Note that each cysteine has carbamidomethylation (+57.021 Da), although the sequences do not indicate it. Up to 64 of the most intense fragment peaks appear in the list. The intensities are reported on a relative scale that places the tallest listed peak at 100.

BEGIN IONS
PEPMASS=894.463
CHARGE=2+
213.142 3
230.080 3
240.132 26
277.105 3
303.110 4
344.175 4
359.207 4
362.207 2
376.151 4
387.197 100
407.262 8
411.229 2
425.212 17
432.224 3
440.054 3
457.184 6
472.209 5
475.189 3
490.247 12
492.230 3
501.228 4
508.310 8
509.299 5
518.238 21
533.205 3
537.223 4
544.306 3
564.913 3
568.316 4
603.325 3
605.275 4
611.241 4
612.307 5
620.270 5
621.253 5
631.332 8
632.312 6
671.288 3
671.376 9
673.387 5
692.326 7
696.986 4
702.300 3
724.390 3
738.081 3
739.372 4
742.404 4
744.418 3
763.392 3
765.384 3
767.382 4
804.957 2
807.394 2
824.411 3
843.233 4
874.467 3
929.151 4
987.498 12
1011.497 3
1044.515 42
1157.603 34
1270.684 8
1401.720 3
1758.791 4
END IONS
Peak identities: y3 +FLK 407.262 | y4 +T 508.310 | y5 +Y 671.376 | y6 +A 742.404 | y9 +GGM 987.498 | y10 +G 1044.515 | y11 +I 1157.603 | y12 +I 1270.684 | y13 +M 1401.720 | b2 +[Delta:H(2)C(2)]-VN 240.132 | b3 +F 387.197 | b4 +M 518.238 | b5 +I 631.332 | b6 +I 744.418 | y6-18 724.390 | a3 359.207 | a4 490.247 | a5 603.325 | int(GGGM) 303.110 | int(TFL) 362.207
Peptide call: [Delta:H(2)C(2)]-VNFMIIGGGMAYTFLK 90%
Theoretical neutral mass: 1786.9150 Da; Share of listed intensity explained: 64%; Bonds covered: 10 of 15; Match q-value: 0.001; From protein: Phosphoglycerate kinase 2 (Pgk2, P09041); Residues: 231-246; Species: Mus musculus; Neutral mass: 1786.911 Da

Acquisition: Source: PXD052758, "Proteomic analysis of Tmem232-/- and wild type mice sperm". The sample originates from Mus musculus. Experimental condition: material: sperm from caudal epididymis; time: 8 weeks old; multiplexed genotypes: Tmem232 knockout and wild type. Proteolytic enzyme: trypsin. Acquisition instrument: timsTOF Pro. Fragments with a clear isotope pattern were recalculated as singly charged ions.